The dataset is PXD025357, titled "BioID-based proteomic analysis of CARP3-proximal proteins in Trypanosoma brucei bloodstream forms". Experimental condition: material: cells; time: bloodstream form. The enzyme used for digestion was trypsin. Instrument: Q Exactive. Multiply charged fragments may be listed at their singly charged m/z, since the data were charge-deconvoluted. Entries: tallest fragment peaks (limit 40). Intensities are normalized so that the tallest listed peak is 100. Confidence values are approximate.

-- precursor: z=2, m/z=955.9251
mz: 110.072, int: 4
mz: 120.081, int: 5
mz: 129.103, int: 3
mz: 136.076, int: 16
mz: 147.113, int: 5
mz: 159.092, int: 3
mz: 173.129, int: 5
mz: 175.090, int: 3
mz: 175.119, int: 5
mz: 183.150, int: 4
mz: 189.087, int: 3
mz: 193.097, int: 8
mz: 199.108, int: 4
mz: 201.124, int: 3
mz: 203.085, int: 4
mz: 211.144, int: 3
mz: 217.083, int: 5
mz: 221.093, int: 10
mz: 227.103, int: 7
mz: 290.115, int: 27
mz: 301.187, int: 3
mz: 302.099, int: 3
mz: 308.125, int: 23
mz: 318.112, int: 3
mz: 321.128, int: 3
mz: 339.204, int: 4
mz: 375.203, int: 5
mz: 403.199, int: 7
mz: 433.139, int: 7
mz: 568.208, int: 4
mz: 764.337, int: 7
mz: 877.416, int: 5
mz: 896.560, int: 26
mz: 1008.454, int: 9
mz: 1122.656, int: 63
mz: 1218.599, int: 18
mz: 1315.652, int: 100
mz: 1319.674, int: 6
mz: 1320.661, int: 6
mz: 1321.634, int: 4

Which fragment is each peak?
Y immonium: 136.076
internal-LS-CO: 173.129
a2: 175.090
y1: 175.119
internal-PI-CO: 183.150
internal-LS: 201.124
b2: 203.085
internal-PI: 211.144
a3: 290.115
internal-ADD: 302.099
b3: 318.112
b4: 433.139
y7: 764.337
y8: 877.416
y9: 1008.454
y11: 1218.599
y12: 1315.652

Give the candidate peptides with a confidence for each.
MADDYPPIMLSLC[+57.0215]GGDR (prob. 99%)

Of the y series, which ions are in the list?
y1, y7, y8, y9, y11 and y12.

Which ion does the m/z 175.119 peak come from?
Ion y1 is the peak at m/z 175.119: the last residue (R), charge 1+.